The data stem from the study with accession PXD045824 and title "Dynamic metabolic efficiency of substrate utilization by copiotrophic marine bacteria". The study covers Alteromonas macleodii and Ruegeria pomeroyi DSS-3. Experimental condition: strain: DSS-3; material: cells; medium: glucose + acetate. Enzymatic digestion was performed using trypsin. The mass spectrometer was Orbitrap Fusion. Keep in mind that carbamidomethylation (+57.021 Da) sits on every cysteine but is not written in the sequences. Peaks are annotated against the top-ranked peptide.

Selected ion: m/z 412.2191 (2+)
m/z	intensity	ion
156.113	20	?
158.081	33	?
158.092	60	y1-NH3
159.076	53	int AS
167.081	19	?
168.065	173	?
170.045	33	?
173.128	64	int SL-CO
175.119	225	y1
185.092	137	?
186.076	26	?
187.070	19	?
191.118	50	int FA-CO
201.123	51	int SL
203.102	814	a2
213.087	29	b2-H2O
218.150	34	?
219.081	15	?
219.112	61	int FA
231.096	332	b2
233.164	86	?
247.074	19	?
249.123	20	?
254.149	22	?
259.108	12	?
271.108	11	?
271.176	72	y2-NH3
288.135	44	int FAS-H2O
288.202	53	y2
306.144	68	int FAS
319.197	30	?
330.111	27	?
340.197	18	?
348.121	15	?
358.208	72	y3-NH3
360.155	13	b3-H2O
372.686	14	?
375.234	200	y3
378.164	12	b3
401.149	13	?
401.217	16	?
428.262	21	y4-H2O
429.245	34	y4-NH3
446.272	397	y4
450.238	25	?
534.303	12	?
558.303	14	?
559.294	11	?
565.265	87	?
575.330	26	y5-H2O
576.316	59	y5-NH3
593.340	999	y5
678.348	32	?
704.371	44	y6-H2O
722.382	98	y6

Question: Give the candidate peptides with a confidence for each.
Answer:
1. TEFASLR, confident
Further peaks fit a co-eluting peptide: FIDMTAK [z=2] - y2 218.150, y3 319.197, y4 450.238, y5 565.265, y6 678.348